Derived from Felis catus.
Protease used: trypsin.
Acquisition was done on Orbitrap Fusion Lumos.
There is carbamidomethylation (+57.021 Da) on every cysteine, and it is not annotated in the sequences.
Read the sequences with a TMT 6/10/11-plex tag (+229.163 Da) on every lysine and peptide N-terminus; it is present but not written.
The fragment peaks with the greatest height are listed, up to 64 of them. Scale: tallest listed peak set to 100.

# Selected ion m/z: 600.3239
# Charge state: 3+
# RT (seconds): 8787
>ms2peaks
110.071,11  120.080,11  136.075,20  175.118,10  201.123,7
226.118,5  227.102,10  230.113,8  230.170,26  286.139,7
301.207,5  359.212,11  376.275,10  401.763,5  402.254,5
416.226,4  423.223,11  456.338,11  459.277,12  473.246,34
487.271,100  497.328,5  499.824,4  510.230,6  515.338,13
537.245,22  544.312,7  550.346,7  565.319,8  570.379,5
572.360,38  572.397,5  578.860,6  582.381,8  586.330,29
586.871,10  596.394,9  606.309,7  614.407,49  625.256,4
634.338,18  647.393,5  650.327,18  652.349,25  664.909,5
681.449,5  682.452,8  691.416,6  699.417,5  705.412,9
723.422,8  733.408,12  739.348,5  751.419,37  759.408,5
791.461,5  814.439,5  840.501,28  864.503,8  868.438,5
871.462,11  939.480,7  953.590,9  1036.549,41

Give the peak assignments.
175.118 y1+ +R; 537.245 y5+; 650.327 y6+ +L; 301.207 b1+ +A; 402.254 b2+ +T; 565.319 b3+ +Y; 652.349 b4+ +S; 751.419 b5+ +V; 864.503 b6+ +L; 1036.549 b8+ +GD; 416.226 y4-CH4SO+; 473.246 y5-CH4SO+; 586.330 y6-CH4SO+; 699.417 y7-CH4SO+; 814.439 y8-CH4SO+; 871.462 y9-CH4SO+; 634.338 b4-H2O+; 733.408 b5-H2O+; 723.422 a5+; 286.139 LGD internal; 136.075 imm. Y; 230.170 intact tag

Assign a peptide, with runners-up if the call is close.
ATYSVLGDILGSAM(ox)R
Conf.: 0.99
Other contenders: n/a

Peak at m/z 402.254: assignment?
For m/z 402.254, the assignment is b2+: the first 2 residues (AT), charge 1+.

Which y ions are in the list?
y1, y5 and y6.

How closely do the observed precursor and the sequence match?
m/z (calc) = 600.3239; error = +0.1 ppm.